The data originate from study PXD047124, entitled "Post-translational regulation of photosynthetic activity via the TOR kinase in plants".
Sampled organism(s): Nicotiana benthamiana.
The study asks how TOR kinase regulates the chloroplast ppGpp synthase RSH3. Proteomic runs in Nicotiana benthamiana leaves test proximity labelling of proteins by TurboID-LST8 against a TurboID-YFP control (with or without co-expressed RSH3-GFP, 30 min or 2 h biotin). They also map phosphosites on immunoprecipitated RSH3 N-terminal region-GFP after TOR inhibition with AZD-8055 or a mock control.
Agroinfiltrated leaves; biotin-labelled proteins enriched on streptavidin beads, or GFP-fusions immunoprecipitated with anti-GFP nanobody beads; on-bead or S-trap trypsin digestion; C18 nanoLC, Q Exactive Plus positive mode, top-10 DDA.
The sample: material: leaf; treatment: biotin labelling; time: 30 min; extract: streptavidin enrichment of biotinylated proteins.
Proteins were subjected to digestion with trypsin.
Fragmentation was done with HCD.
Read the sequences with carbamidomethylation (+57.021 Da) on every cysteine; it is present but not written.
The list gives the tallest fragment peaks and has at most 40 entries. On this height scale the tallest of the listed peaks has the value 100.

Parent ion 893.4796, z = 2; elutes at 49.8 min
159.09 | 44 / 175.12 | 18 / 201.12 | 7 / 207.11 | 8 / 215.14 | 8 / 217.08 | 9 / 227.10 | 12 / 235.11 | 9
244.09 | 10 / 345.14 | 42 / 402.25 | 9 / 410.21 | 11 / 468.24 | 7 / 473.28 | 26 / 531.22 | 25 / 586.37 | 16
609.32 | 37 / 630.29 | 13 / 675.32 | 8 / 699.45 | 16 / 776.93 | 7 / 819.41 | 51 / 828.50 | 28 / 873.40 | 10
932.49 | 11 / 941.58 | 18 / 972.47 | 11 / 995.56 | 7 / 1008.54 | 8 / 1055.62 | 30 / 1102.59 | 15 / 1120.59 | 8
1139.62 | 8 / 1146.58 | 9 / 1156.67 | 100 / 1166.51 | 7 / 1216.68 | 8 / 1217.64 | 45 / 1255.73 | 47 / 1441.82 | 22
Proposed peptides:
* TDQWVTNLELLANLR | 99%
Formula: C79H128N22O25 | Calculated monoisotopic mass: 1784.9421 Da | Matched intensity: 61% | Measured neutral mass: 1784.945 Da
Ion assignments:
159.09 | 44 = imm W / 175.12 | 18 = y1 / 201.12 | 7 = n/a / 207.11 | 8 = n/a / 215.14 | 8 = n/a / 217.08 | 9 = b2 / 227.10 | 12 = n/a / 235.11 | 9 = n/a
244.09 | 10 = int(DQ) / 345.14 | 42 = b3 / 402.25 | 9 = y3 / 410.21 | 11 = n/a / 468.24 | 7 = n/a / 473.28 | 26 = y4 / 531.22 | 25 = b4 / 586.37 | 16 = y5
609.32 | 37 = n/a / 630.29 | 13 = b5 / 675.32 | 8 = n/a / 699.45 | 16 = y6 / 776.93 | 7 = y13-NH3^2 / 819.41 | 51 = n/a / 828.50 | 28 = y7 / 873.40 | 10 = n/a
932.49 | 11 = n/a / 941.58 | 18 = y8 / 972.47 | 11 = n/a / 995.56 | 7 = n/a / 1008.54 | 8 = n/a / 1055.62 | 30 = y9 / 1102.59 | 15 = n/a / 1120.59 | 8 = n/a
1139.62 | 8 = n/a / 1146.58 | 9 = n/a / 1156.67 | 100 = y10 / 1166.51 | 7 = n/a / 1216.68 | 8 = n/a / 1217.64 | 45 = n/a / 1255.73 | 47 = y11 / 1441.82 | 22 = y12
Probable second peptide in the scan: ISTPNAQLGLPELQLGILPGFGGTQR/3 at m/z 893.16, with 201.12 -> b2 | 819.41 -> y8 | 932.49 -> y9 | 995.56 -> b10 | 1102.59 -> y11